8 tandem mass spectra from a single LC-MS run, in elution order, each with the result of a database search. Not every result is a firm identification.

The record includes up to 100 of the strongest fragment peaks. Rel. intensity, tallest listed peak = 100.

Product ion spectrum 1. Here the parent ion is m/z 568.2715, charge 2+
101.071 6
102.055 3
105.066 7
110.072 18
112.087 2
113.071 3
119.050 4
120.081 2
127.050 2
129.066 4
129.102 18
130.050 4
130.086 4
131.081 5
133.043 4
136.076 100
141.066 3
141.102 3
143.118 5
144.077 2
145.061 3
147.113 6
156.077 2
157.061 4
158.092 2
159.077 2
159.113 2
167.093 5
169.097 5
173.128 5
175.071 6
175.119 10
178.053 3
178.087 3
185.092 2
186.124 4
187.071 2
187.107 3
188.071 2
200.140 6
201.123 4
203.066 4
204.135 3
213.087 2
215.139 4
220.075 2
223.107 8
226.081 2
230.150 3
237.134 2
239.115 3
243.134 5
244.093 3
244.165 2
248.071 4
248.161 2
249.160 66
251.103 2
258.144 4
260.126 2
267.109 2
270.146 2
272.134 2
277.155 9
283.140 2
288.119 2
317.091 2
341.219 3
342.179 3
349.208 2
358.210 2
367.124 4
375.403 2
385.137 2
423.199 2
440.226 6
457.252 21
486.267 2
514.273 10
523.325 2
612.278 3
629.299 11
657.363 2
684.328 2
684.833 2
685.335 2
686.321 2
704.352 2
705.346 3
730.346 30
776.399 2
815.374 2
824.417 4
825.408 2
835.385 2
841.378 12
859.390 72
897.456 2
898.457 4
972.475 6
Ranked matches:
  YIETD[Carbamidomethyl]PANR | 75%
Identified fragments: y1+ at 175.119, y4+ at 457.252, y5+ at 629.299, y6+ at 730.346, y7+ at 859.390, y8+ at 972.475, b2+ at 277.155, y1-NH3+ at 158.092, y2-NH3+ at 272.134, y4-NH3+ at 440.226, y5-NH3+ at 612.278, y7-H2O+ at 841.378, a2+ at 249.160, internal PA-CO at 141.102, internal PA at 169.097, internal IE-CO at 215.139, internal IE at 243.134, internal PAN at 283.140, immonium E at 102.055, immonium R-NH3 at 112.087, immonium Y at 136.076

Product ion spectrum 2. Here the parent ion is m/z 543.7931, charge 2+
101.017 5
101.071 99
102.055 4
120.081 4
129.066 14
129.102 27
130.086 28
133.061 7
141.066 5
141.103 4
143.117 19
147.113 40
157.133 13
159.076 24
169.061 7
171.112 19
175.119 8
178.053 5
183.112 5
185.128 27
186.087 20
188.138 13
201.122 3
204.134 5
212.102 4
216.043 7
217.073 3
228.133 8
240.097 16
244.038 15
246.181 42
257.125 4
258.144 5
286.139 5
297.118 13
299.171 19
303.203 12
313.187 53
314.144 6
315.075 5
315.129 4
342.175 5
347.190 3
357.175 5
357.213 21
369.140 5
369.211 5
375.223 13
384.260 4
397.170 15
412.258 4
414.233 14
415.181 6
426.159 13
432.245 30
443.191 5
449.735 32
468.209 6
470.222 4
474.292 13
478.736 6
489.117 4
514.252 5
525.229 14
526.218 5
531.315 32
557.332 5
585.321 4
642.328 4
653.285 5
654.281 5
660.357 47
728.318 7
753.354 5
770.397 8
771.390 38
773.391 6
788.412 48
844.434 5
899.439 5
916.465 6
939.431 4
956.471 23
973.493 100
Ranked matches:
  IGQQE[Carbamidomethyl]VEVK | 40%
  IGQQEVE[Carbamidomethyl]VK | 35%
Identified fragments, taking the likeliest candidate: y1+ at 147.113, y2+ at 246.181, y3+ at 375.223, y4+ at 474.292, y5+ at 660.357, y6+ at 788.412, y7+ at 916.465, y8+ at 973.493, b2+ at 171.112, b3+ at 299.171, y1-H2O+ at 129.102, y1-NH3+ at 130.086, y3-H2O+ at 357.213, y6-H2O+ at 770.397, y6-NH3+ at 771.390, y7-NH3+ at 899.439, y7-H2O++ at 449.735, y8-NH3+ at 956.471, y8-NH3++ at 478.736, a2+ at 143.117, internal GQ at 186.087, internal QQ at 257.125, internal E[Carbamidomethyl]V-CO at 258.144, internal E[Carbamidomethyl]V at 286.139, internal QE[Carbamidomethyl]-H2O at 297.118, internal GQQ at 314.144, internal QE[Carbamidomethyl] at 315.129, internal E[Carbamidomethyl]VE-H2O at 397.170, internal E[Carbamidomethyl]VE at 415.181, internal QQE[Carbamidomethyl] at 443.191, internal E[Carbamidomethyl]VEV at 514.252, immonium Q at 101.071, immonium E at 102.055

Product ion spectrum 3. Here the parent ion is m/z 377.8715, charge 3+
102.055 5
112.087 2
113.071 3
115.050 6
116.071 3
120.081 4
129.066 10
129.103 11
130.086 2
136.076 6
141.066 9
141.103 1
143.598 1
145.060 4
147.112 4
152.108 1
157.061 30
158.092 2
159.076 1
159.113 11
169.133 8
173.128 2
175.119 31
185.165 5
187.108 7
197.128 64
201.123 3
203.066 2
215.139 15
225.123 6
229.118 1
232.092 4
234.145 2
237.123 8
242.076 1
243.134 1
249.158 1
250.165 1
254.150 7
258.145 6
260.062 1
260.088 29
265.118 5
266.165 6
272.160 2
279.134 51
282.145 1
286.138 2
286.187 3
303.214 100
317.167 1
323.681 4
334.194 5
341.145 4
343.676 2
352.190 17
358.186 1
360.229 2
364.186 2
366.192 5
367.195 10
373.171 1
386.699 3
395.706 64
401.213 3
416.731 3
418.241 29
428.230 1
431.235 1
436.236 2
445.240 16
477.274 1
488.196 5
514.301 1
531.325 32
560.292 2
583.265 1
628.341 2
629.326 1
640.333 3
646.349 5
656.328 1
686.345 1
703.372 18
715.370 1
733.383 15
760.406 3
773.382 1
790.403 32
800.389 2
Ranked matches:
  ELVSD[Carbamidomethyl]LDKR | 70%
Identified fragments: y1+ at 175.119, y2+ at 303.214, y2++ at 152.108, y3+ at 418.241, y4+ at 531.325, y4++ at 266.165, y5+ at 703.372, y5++ at 352.190, y6+ at 790.403, y6++ at 395.706, y7++ at 445.240, b2+ at 243.134, y1-NH3+ at 158.092, y2-NH3+ at 286.187, y2-NH3++ at 143.598, y3-NH3+ at 401.213, y4-NH3+ at 514.301, y5-NH3+ at 686.345, y5-NH3++ at 343.676, y6-NH3+ at 773.382, y6-H2O++ at 386.699, y7-H2O++ at 436.236, b2-H2O+ at 225.123, a1+ at 102.055, a2+ at 215.139, internal VS-CO at 159.113, internal VS at 187.108, internal LD-CO at 201.123, internal LD at 229.118, internal SD[Carbamidomethyl]-CO at 232.092, internal SD[Carbamidomethyl]-H2O at 242.076, internal D[Carbamidomethyl]L-CO at 258.145, internal SD[Carbamidomethyl] at 260.088, internal D[Carbamidomethyl]L at 286.138, internal SD[Carbamidomethyl]L at 373.171, internal SD[Carbamidomethyl]LD at 488.196, immonium R-NH3 at 112.087

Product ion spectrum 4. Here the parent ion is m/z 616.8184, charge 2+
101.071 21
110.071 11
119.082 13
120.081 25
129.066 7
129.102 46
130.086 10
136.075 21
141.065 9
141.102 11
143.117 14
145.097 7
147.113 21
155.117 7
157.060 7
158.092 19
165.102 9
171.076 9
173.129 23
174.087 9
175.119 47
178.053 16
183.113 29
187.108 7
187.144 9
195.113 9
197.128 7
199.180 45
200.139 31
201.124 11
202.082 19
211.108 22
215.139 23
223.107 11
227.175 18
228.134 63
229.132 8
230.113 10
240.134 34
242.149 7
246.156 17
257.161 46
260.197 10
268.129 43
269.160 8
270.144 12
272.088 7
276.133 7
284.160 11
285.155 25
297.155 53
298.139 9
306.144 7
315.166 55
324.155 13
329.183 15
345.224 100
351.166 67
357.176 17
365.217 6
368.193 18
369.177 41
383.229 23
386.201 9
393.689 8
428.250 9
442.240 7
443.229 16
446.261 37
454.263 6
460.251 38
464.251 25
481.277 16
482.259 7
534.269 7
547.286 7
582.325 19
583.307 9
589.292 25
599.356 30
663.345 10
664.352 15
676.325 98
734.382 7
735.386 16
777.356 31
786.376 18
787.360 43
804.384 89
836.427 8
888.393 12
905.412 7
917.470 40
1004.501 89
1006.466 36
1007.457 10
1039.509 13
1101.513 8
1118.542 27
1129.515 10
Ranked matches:
  LITQGE[Carbamidomethyl]NC[Carbamidomethyl]IK | 40%
Identified fragments: y1+ at 147.113, y2+ at 260.197, y4+ at 534.269, y6+ at 777.356, y7+ at 905.412, y8+ at 1006.466, b2+ at 227.175, y1-H2O+ at 129.102, y1-NH3+ at 130.086, y7-NH3+ at 888.393, a2+ at 199.180, immonium Q at 101.071

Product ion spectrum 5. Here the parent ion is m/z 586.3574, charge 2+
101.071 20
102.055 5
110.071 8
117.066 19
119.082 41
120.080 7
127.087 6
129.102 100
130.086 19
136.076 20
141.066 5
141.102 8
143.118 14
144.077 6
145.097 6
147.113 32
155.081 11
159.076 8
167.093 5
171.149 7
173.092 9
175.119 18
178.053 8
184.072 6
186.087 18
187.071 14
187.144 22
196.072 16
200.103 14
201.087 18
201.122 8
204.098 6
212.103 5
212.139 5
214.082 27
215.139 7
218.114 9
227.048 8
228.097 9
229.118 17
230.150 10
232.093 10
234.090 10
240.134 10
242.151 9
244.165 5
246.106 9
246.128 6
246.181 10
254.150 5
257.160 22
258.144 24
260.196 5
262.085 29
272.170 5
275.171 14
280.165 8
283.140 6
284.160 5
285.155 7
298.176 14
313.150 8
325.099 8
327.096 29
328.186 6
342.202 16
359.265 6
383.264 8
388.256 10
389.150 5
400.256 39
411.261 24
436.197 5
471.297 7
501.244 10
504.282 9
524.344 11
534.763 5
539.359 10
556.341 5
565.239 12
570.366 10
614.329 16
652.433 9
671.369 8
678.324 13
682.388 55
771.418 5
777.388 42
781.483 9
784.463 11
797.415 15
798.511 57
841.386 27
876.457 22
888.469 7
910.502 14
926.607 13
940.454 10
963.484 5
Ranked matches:
  [Carbamidomethyl]-STKPSLLIQK | 70%
Identified fragments: y1+ at 147.113, y2+ at 275.171, y3+ at 388.256, y7+ at 798.511, y8+ at 926.607, b2+ at 246.106, b6+ at 671.369, b7+ at 784.463, y1-H2O+ at 129.102, y1-NH3+ at 130.086, y2-H2O+ at 257.160, y2-NH3+ at 258.144, y7-NH3+ at 781.483, b2-H2O+ at 228.097, a1+ at 117.066, a2+ at 218.114, immonium Q at 101.071

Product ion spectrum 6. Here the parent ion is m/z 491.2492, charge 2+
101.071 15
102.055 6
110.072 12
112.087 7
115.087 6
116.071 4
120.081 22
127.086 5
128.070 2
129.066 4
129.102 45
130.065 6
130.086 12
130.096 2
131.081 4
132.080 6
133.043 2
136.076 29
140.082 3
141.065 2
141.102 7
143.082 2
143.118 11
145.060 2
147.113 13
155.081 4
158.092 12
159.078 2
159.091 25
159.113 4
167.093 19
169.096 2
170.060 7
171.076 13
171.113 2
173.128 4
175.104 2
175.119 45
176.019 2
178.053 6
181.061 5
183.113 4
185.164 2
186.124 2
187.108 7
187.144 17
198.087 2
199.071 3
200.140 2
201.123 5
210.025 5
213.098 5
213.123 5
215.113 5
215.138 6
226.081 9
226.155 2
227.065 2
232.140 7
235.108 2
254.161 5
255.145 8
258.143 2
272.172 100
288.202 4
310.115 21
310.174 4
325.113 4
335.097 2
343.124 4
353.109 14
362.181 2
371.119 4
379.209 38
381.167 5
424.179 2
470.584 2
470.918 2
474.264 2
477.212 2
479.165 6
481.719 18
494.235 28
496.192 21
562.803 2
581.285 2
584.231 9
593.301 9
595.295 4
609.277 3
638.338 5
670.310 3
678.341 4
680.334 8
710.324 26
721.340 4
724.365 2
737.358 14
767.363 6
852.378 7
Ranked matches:
  TLWH[Carbamidomethyl]DPR | 55%
Identified fragments: y1+ at 175.119, y2+ at 272.172, y4+ at 581.285, y5+ at 767.363, b2+ at 215.138, b4+ at 595.295, b5+ at 710.324, y1-NH3+ at 158.092, y2-H2O+ at 254.161, y2-NH3+ at 255.145, a2+ at 187.144, internal WH[Carbamidomethyl]D at 496.192, internal LWH[Carbamidomethyl]D at 609.277, immonium H at 110.072, immonium R-NH3 at 112.087, immonium W at 159.091

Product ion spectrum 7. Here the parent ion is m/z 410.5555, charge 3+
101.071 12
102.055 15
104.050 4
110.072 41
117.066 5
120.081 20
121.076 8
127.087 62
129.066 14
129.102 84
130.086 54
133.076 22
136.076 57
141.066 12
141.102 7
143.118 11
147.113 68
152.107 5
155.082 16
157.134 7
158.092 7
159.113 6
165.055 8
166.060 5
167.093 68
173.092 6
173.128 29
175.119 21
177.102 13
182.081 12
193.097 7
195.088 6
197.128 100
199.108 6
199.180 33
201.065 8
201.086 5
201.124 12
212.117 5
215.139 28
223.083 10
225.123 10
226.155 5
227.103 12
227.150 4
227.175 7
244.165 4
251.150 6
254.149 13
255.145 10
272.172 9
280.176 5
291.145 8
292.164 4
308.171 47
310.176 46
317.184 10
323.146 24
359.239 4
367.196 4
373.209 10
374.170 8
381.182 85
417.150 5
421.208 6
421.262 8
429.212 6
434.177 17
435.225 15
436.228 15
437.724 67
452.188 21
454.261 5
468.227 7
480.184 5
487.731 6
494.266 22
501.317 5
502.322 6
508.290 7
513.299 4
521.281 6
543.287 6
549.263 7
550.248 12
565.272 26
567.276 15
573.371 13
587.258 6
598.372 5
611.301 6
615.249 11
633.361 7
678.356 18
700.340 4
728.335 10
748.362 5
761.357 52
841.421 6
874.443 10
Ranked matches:
  ELIIH[Carbamidomethyl]QEYK | 75%
Identified fragments: y1+ at 147.113, y2+ at 310.176, y4+ at 567.276, y5+ at 761.357, y5++ at 381.182, y6+ at 874.443, y6++ at 437.724, y7++ at 494.266, y1-H2O+ at 129.102, y1-NH3+ at 130.086, y2-H2O+ at 292.164, y3-H2O+ at 421.208, y4-H2O+ at 549.263, y4-NH3+ at 550.248, y6-NH3++ at 429.212, b2-H2O+ at 225.123, a1+ at 102.055, a2+ at 215.139, internal H[Carbamidomethyl]QE-H2O at 434.177, internal IH[Carbamidomethyl]Q at 436.228, internal H[Carbamidomethyl]QE at 452.188, internal IH[Carbamidomethyl]QE at 565.272, internal H[Carbamidomethyl]QEY at 615.249, immonium Q at 101.071, immonium H at 110.072, immonium Y at 136.076

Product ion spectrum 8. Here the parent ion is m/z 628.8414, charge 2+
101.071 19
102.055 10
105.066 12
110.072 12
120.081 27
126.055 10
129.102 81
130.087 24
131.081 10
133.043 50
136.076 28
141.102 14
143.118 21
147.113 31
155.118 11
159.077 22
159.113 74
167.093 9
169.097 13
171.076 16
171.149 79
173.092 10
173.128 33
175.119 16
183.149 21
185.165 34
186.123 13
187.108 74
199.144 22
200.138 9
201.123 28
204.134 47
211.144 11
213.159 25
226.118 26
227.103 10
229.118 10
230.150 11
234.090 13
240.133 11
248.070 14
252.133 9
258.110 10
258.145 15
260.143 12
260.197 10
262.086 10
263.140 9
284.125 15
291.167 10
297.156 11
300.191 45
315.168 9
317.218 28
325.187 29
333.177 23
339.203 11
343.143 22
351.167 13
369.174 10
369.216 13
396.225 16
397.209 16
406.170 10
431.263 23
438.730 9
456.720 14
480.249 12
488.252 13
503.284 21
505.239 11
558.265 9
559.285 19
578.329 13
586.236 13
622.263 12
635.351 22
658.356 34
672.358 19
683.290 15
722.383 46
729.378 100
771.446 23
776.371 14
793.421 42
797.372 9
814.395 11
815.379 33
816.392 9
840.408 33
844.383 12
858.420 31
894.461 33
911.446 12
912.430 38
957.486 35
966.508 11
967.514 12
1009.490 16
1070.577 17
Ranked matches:
  SVIVEPEGIE[Carbamidomethyl]K | 75%
Identified fragments: y1+ at 147.113, y2+ at 333.177, y4+ at 503.284, y6+ at 729.378, y7+ at 858.420, y8+ at 957.486, y9+ at 1070.577, b2+ at 187.108, b3+ at 300.191, y1-H2O+ at 129.102, y1-NH3+ at 130.087, y2-H2O+ at 315.168, y7-H2O+ at 840.408, b2-H2O+ at 169.097, a2+ at 159.113, internal PEG at 284.125, internal PEGI at 397.209, immonium E at 102.055

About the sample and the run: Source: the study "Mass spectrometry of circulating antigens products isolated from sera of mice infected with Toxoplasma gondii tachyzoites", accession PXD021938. Sample details: organism: Mus musculus infected with Toxoplasma gondii; material: serum; treatment: infection with T. gondii RH tachyzoites; time: 60 h post-infection; extract: immunoprecipitation with anti-ESA mouse serum, SDS-PAGE. Protein cleavage by trypsin. What were the spectra measured on? Q Exactive HF.